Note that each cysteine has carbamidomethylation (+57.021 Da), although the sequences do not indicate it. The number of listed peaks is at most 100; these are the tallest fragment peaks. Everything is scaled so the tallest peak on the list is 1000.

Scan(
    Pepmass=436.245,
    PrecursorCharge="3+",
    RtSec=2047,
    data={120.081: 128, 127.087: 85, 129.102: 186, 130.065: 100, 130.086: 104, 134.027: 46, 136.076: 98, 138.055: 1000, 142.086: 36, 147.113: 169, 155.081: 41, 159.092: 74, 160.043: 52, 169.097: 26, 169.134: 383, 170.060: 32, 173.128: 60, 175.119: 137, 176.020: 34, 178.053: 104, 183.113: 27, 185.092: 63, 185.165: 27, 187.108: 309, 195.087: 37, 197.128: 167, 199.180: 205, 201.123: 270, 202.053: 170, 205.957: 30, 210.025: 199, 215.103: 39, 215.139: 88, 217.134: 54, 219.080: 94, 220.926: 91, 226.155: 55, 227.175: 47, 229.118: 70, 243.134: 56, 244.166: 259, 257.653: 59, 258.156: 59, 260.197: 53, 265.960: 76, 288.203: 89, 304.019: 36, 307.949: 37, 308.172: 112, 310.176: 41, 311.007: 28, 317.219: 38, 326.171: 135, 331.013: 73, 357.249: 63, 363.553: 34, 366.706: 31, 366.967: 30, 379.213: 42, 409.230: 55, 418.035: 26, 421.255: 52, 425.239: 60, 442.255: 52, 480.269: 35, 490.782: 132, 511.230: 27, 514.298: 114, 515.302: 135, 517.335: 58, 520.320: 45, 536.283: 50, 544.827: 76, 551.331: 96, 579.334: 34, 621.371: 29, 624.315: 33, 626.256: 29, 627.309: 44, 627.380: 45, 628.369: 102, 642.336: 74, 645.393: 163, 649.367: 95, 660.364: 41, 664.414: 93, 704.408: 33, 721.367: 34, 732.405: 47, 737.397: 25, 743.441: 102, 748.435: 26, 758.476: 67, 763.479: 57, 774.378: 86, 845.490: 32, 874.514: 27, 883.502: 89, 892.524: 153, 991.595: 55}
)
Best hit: AM[+15.9949]PVEVLGHLPK (90%)
Modifications: oxidation on M2 | Chemical formula: C59H99N15O16S | Calculated monoisotopic mass: 1305.7115 Da | Bonds covered: 9 of 11 | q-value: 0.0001 | Protein match: KH domain-containing protein 3 (KHDC3L, Q587J8) | Species: Homo sapiens | Measured neutral mass: 1305.713 Da | Residues the ladder does not order: A1-M2, G8-H9
Assignments: 147.113: y1 | 244.166: y2 | 357.249: y3 | 551.331: y5 | 664.414: y6 | 763.479: y7 | 892.524: y8 | 991.595: y9 | 544.827: y10^2+ | 363.553: y10^3+ | 219.080: b2 | 129.102: y1-18 | 130.086: y1-17 | 226.155: y2-18 | 874.514: y8-18 | 155.081: b2-64

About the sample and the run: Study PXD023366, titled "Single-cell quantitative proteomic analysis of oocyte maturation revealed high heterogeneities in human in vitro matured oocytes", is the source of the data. The analysed material came from Homo sapiens. Recorded for this sample: material: oocyte (single cell); time: metaphase II; treatment: in vitro maturation. Cleaved with trypsin. The spectra come from Q Exactive HF, and fragmentation was by HCD.